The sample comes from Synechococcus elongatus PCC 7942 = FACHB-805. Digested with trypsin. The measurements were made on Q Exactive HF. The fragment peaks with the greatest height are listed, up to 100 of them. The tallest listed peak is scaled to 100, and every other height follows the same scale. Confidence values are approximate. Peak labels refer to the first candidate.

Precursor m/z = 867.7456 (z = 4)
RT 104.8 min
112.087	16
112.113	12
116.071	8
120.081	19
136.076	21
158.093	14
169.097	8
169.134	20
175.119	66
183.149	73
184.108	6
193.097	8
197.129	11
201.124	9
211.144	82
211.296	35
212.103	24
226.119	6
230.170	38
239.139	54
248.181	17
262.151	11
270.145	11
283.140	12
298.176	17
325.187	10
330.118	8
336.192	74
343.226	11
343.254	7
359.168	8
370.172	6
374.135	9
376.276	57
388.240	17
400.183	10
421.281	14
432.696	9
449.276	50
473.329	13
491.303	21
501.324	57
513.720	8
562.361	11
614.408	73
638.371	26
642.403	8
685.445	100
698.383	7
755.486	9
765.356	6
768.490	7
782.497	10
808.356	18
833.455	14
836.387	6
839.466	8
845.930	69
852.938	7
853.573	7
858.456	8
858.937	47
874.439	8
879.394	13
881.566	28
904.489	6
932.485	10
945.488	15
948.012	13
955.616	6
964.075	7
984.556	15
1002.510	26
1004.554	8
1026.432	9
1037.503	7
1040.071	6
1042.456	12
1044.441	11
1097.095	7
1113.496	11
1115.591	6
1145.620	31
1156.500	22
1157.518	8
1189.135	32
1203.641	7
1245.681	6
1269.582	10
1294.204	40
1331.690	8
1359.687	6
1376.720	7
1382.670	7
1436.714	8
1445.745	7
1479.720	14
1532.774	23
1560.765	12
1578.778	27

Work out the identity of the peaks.
y1 +R at 175.119, y8 at 984.556, y16++ at 948.012, y17++ +I at 1004.554, y18++ +A at 1040.071, y19++ +N at 1097.095, y20++ +P at 1145.620, y21++ +S at 1189.135, y22++ +I at 1245.681, y23++ +P at 1294.204, b2 +[+229.1629]-SA at 388.240, b3 +L at 501.324, b4 +I at 614.408, b5 +A at 685.445, b6 +P at 782.497, b7 +V at 881.566, y1-NH3 at 158.093, a3 at 473.329, a7 at 853.573, PNA internal at 283.140, PIS internal at 298.176, SPNA internal at 370.172, R-NH3 immonium at 112.087, F immonium at 120.081, whole tag at 230.170

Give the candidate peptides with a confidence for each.
[+229.1629]-SALIAPVPISPNAIQQIVNRGDTFSIFLTR, probability 0.99

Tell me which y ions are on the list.
y1, y8, y16, y17, y18, y19, y20, y21, y22 and y23.